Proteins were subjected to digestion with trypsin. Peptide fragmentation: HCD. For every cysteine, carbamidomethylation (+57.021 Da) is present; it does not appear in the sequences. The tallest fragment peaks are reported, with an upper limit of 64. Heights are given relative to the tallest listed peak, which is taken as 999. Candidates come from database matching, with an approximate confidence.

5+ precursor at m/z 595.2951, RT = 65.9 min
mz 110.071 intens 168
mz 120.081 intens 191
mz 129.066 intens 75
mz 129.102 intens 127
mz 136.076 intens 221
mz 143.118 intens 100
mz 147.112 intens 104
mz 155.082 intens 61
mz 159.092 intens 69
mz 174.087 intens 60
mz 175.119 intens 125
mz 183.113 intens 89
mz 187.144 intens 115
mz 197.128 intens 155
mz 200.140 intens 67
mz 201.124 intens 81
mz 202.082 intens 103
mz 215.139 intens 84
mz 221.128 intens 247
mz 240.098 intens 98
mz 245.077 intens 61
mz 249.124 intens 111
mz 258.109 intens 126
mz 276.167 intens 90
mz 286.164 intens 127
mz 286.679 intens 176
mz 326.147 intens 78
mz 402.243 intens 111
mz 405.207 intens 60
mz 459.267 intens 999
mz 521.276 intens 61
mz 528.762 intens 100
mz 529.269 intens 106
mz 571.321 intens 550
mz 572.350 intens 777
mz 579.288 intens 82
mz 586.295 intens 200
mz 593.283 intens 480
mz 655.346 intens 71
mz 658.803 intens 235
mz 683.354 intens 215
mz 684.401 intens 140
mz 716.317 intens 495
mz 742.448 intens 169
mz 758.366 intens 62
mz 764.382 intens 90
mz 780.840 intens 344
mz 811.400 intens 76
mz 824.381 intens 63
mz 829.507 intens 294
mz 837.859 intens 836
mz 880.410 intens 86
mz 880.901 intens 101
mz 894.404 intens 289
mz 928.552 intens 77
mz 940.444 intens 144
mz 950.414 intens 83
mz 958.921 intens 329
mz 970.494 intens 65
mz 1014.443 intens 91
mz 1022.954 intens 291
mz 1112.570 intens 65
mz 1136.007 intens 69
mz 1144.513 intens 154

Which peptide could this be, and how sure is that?
RVTNDARENEMDENLEQVSGIIGNLR (0.99)

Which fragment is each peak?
{"y1": 175.119, "y3": 402.243, "y4": 459.267, "y5": 572.350, "y5^2": 286.679, "y9": 928.552, "b5": 586.295, "b9^2": 528.762, "b10^2": 593.283, "b11^2": 658.803, "b12^2": 716.317, "b13^2": 780.840, "b14^2": 837.859, "b15^2": 894.404, "b16^2": 958.921, "b17^2": 1022.954, "b20^2": 1144.513, "b2-NH3^2": 120.081, "b16-NH3^2": 950.414, "b17-NH3^2": 1014.443, "b20-NH3^2": 1136.007, "internal VT-H2O": 183.113, "internal VT": 201.124, "internal EQ-H2O": 240.098, "internal DE": 245.077, "internal EQ": 258.109}

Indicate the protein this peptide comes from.
Synaptosomal-associated protein 25 (SNAP25, P60880, Homo sapiens), residues 136 to 161.